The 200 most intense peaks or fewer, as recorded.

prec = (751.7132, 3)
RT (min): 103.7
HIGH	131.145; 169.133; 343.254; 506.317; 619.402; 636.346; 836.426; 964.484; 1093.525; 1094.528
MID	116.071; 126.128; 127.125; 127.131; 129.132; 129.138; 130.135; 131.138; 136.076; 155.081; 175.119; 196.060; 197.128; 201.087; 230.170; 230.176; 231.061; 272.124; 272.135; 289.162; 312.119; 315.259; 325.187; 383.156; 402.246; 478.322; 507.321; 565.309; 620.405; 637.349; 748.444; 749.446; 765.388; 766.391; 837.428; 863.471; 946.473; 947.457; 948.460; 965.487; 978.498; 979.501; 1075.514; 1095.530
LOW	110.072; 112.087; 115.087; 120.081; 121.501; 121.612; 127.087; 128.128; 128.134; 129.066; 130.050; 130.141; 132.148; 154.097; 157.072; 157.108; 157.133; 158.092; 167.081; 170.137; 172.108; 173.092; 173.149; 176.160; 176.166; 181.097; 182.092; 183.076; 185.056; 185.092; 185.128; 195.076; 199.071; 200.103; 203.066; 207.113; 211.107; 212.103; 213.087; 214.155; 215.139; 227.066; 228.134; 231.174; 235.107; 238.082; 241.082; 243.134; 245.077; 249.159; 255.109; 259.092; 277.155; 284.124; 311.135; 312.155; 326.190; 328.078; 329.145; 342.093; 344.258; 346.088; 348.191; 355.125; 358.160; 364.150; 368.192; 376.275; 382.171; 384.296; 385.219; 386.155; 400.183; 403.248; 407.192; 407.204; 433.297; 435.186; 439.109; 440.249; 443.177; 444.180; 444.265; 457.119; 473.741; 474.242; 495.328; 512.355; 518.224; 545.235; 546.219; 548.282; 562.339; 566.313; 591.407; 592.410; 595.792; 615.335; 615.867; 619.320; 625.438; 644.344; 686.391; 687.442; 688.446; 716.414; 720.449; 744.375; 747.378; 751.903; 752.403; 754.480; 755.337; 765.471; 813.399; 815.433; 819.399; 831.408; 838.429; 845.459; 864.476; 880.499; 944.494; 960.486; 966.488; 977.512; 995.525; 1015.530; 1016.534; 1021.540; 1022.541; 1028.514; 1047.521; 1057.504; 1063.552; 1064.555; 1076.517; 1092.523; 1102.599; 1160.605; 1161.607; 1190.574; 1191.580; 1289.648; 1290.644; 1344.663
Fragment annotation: {"1093.525": "b7", "506.317": "b2", "1094.528": "b7 13C", "131.145": "reporter", "836.426": "y7", "619.402": "b3", "636.346": "y5", "964.484": "y8", "169.133": "internal-PV-CO", "343.254": "b1", "748.444": "b4", "230.170": "intact tag", "126.128": "reporter", "765.388": "y6", "175.119": "y1", "978.498": "b6", "136.076": "immonium Y", "863.471": "b5", "272.135": "y2-NH3", "565.309": "y4", "947.457": "y8-NH3", "201.087": "internal-AE", "197.128": "internal-PV", "837.428": "y7 13C", "315.259": "a1", "965.487": "y8 13C", "1075.514": "b7-H2O", "402.246": "y3", "620.405": "b3 13C", "289.162": "y2", "507.321": "b2 13C", "127.131": "reporter", "272.124": "internal-AEA", "766.391": "y6 13C", "948.460": "y8-NH3 13C", "131.138": "reporter", "979.501": "b6 13C", "946.473": "y8-H2O", "325.187": "internal-PVQ", "231.061": "internal-DD", "637.349": "y5 13C", "130.135": "reporter", "129.132": "reporter", "749.446": "b4 13C", "1095.530": "b7 13C2", "127.125": "reporter", "129.138": "reporter", "478.322": "a2", "591.407": "a3", "128.128": "reporter", "1076.517": "b7-H2O 13C", "249.159": "internal-YL-CO", "130.141": "reporter", "128.134": "reporter", "864.476": "b5 13C", "473.741": "y8-H2O++", "200.103": "internal-QA", "1063.552": "y9", "158.092": "y1-NH3", "385.219": "y3-NH3", "183.076": "internal-AE-H2O", "346.088": "internal-DDD", "329.145": "internal-QAE", "112.087": "immonium R-NH3", "213.087": "internal-DP", "228.134": "internal-VQ", "235.107": "internal-AY", "747.378": "y6-H2O", "215.139": "internal-LE-CO", "364.150": "internal-EAY", "960.486": "b6-H2O", "207.113": "internal-AY-CO", "185.092": "internal-DP-CO", "227.066": "internal-ED-H2O", "311.135": "internal-QAE-H2O", "720.449": "a4", "566.313": "y4 13C", "173.092": "internal-AE-CO", "172.108": "internal-QA-CO", "1160.605": "y10", "1064.555": "y9 13C", "435.186": "internal-AEAY", "277.155": "internal-YL", "344.258": "b1 13C", "1190.574": "b8", "170.137": "internal-PV-CO 13C", "243.134": "internal-LE", "548.282": "y4-NH3", "1191.580": "b8 13C", "358.160": "internal-LED", "245.077": "internal-ED", "203.066": "internal-DD-CO", "1289.648": "b9", "157.108": "y1-H2O", "845.459": "b5-H2O", "474.242": "y8-H2O++ 13C", "1161.607": "y10 13C", "619.320": "y5-NH3", "326.190": "internal-PVQ 13C", "819.399": "y7-NH3", "966.488": "y8 13C2", "400.183": "internal-QAEA", "403.248": "y3 13C", "592.410": "a3 13C", "312.155": "internal-DPV", "231.174": "intact tag 13C", "348.191": "internal-AYI", "132.148": "reporter 13C", "838.429": "y7 13C2", "1290.644": "b9 13C"}
Best hit: [+229.1629]-LYLEDDDPVQAEAYINR
Assignment confidence: 0.99
Mods: a TMT 6/10/11-plex tag on the N-terminus; Formula: C97[13C]4H154N23[15N]O34; Mass error: +0.6 ppm; Matched intensity: 81%; Backbone bonds with an ion: 16 of 16; Protein match: COP9 signalosome complex subunit 4 (COPS4, Q9BT78); Protein positions: 154-170

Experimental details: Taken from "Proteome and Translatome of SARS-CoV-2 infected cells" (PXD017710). The sample under study is from Homo sapiens. The digestion used trypsin. Spectra were recorded on Q Exactive HF using HCD fragmentation.